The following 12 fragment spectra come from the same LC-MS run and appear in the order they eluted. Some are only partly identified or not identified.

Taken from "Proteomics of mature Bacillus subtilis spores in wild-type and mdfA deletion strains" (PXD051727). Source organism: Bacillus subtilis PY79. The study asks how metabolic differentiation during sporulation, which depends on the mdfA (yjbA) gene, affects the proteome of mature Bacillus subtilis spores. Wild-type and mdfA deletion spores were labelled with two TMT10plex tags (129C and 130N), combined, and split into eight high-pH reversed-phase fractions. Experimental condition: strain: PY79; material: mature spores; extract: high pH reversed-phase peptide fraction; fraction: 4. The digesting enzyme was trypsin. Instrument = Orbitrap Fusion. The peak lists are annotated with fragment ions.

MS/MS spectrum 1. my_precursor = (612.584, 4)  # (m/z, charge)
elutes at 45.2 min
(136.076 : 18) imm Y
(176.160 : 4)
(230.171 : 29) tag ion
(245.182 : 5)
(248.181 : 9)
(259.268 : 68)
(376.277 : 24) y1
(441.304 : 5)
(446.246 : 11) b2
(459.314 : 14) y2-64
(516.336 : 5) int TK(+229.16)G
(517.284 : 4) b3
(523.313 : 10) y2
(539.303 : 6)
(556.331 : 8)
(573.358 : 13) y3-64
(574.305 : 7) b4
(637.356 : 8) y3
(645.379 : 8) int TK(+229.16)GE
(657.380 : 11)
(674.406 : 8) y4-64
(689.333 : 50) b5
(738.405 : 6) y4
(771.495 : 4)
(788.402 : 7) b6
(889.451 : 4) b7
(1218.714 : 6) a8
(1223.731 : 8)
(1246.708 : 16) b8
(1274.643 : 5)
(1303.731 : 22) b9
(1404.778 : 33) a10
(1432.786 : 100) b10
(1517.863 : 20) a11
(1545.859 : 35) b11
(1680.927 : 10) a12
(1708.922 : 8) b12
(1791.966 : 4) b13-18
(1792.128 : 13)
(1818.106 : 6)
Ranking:
  (+229.16)-TDAGDVTK(+229.16)GELYTNM(+15.99)K(+229.16) isolated at M+1 (confidence 99%)

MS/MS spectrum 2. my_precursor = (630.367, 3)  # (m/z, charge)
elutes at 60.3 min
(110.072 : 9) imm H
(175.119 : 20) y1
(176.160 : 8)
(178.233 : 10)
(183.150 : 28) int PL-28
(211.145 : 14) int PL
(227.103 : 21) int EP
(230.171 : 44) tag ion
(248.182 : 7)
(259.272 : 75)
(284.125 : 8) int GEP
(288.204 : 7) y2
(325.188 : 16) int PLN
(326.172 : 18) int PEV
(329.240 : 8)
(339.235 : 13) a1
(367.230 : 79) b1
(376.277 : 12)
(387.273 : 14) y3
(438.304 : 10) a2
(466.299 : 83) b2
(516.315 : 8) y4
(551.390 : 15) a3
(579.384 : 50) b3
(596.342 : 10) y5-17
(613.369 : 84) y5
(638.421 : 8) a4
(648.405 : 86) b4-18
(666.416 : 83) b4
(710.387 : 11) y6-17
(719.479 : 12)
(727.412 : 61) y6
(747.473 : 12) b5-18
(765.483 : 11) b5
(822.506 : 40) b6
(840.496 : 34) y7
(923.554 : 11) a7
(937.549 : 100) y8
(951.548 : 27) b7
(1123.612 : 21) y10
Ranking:
  (+229.16)-HVLSVGEPLNPEVIR isolated at M+1 (confidence 99%)

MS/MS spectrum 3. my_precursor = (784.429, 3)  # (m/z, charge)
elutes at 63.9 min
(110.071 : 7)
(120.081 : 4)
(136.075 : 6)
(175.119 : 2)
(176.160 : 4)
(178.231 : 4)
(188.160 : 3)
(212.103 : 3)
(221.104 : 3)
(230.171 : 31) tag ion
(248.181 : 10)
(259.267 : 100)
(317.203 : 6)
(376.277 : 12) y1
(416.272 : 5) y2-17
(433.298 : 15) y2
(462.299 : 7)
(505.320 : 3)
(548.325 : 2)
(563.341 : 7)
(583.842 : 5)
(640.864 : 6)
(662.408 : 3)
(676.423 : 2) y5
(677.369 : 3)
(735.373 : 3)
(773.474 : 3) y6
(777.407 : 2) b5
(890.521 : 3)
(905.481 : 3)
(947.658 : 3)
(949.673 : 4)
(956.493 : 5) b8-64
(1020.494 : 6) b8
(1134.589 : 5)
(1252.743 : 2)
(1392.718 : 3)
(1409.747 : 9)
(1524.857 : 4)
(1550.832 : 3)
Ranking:
  (+229.16)-GM(+15.99)TLEAGDIIATGTPSGVGK(+229.16) isolated at M+2 (confidence 90%)

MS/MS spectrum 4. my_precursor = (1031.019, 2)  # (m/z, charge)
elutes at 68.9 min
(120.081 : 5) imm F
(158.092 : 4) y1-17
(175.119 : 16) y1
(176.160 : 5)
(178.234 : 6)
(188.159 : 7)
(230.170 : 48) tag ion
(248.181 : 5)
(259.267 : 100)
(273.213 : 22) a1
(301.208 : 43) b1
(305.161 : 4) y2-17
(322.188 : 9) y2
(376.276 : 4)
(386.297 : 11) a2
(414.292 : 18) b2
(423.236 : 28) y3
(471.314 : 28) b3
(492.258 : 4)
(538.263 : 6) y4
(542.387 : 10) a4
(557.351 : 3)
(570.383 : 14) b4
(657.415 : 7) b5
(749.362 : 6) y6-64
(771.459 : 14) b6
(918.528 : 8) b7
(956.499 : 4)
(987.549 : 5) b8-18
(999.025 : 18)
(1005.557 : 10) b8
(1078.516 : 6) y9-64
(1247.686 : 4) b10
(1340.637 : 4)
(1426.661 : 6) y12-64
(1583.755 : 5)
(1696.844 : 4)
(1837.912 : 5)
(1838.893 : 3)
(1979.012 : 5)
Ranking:
  (+229.16)-AIGVSNFSIEQM(+15.99)DTFR isolated at M+1 (confidence 98%)

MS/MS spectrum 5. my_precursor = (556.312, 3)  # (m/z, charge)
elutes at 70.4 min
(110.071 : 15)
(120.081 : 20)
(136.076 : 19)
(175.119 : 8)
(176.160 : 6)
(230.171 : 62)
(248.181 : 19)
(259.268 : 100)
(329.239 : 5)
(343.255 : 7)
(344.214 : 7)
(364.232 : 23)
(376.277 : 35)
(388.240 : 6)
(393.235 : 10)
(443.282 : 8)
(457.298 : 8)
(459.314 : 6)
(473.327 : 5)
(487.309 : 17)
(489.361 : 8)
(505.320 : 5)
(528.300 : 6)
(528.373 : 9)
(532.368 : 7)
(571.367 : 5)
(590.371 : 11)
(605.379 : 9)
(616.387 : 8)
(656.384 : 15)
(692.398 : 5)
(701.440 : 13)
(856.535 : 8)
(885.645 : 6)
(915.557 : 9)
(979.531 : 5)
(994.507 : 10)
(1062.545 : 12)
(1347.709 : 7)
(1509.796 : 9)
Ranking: no peptide assigned

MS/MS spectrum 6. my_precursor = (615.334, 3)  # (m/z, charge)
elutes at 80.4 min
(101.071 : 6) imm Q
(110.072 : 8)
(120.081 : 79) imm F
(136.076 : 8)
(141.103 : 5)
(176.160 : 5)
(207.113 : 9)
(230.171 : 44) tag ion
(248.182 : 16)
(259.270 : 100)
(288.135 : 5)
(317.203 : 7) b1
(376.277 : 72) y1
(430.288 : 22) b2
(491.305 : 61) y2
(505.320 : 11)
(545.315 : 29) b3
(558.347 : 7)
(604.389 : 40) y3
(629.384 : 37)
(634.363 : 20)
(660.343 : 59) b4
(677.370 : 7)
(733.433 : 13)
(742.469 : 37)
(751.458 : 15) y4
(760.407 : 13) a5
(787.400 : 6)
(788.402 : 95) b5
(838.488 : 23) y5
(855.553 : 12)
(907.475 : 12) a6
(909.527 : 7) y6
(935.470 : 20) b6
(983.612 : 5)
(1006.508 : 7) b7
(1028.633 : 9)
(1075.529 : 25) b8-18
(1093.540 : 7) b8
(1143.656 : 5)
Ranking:
  (+229.16)-SLN(+0.98)N(+0.98)QFASFIDK(+229.16) (confidence 99%)

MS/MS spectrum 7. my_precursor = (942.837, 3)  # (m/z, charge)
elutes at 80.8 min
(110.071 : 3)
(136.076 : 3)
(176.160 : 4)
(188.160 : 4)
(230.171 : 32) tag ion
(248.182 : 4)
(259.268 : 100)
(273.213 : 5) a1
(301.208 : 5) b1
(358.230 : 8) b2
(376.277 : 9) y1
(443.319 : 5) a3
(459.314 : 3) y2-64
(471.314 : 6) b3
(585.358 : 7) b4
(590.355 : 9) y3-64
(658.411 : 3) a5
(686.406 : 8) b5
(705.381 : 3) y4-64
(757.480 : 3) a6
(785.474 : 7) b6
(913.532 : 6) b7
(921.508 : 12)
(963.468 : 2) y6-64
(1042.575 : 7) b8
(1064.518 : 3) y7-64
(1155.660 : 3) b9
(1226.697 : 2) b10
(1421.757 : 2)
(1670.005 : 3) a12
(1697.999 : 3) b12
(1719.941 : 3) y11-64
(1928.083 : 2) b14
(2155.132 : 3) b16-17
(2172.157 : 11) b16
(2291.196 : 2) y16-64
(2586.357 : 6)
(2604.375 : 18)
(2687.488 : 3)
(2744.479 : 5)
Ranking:
  (+229.16)-AGINTVQELANK(+229.16)TEEDMM(+15.99)K(+229.16) isolated at M+1 (confidence 50%)
  (+229.16)-AGINTVQELANK(+229.16)TEEDM(+15.99)MK(+229.16) isolated at M+1 (confidence 45%)
These differ only in where the modification sits.

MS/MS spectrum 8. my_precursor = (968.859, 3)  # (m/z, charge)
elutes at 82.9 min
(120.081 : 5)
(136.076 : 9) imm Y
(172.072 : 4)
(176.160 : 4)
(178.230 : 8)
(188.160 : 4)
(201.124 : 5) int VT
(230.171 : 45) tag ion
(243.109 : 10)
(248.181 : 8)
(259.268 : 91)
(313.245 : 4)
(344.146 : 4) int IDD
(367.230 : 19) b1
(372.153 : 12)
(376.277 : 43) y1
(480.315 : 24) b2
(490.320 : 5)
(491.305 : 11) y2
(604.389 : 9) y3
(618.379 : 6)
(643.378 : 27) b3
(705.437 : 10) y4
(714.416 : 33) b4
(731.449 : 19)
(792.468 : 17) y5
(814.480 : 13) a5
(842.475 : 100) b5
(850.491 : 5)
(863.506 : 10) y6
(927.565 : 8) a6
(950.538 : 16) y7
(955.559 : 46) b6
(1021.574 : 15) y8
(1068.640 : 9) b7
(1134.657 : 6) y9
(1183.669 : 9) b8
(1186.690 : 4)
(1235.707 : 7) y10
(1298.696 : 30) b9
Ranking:
  (+229.16)-HIYAQIIDDVN(+0.98)GVTLASASTLDK(+229.16) isolated at M+1 (confidence 85%)

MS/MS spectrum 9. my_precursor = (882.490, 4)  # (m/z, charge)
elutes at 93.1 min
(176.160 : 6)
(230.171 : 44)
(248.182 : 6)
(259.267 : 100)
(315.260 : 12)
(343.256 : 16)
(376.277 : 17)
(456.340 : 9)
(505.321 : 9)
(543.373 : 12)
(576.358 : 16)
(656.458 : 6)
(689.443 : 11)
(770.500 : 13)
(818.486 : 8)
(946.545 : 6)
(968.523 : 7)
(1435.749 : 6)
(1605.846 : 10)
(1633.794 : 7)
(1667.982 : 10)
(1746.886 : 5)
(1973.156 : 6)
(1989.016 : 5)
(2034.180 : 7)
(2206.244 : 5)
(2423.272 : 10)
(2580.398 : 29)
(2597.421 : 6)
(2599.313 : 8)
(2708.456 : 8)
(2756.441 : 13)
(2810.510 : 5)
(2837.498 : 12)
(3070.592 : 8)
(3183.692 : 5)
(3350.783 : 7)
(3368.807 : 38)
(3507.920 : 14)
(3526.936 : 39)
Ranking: no confident match

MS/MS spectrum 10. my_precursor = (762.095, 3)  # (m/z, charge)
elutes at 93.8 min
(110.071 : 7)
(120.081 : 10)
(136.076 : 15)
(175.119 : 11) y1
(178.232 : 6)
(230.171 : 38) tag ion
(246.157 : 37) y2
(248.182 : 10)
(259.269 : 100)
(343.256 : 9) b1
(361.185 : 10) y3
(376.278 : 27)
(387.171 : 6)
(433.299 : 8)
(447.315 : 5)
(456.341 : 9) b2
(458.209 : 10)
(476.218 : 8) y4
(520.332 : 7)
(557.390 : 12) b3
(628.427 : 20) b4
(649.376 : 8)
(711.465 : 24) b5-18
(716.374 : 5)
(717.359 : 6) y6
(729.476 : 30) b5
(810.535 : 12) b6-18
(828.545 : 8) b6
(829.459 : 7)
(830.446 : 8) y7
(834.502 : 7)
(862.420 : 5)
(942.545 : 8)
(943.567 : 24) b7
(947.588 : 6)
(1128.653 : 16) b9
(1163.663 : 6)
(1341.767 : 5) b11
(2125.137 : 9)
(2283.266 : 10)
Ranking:
  (+229.16)-ILTATVDNANVLLQIDN(+0.98)AR (confidence 99%)

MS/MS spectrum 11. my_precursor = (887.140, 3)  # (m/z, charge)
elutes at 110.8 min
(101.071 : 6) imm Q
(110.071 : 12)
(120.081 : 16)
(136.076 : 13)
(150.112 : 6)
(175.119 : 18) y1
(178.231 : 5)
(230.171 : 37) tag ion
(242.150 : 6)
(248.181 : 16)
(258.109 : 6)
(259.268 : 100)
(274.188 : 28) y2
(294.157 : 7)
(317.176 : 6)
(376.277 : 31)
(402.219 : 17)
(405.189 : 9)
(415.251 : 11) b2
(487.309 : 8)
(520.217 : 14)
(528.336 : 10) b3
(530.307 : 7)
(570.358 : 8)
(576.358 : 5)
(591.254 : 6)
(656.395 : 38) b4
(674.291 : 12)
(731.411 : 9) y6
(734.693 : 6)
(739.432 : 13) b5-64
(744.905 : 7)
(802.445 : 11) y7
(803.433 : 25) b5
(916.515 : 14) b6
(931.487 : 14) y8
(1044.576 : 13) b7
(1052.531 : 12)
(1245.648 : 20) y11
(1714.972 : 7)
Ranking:
  (+229.16)-GQLQM(+15.99)IQEQISNLEAQITDVR (confidence 99%)
Specificity: one end was not made by the enzyme

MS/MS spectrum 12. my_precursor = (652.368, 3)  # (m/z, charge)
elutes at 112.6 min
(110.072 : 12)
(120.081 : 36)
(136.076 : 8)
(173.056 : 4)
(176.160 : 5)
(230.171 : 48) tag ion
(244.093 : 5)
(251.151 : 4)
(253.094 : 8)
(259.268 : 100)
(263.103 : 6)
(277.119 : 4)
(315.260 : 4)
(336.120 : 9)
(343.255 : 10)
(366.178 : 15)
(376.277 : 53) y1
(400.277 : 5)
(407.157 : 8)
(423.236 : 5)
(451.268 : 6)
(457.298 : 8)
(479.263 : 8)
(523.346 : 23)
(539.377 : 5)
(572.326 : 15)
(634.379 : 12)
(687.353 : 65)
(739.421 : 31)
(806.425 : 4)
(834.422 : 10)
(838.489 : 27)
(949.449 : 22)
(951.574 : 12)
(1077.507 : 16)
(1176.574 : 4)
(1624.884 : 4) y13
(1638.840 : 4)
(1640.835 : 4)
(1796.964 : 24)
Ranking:
  (+229.16)-TAEMVVAIIEEAAK(+229.16) plus a sodium ion in place of a proton (+21.982 Da), site not determined (confidence 20%)
  (+229.16)-PDERHLFLGSLRER isolated at M+1 (confidence 10%)
Different peptides fit this precursor.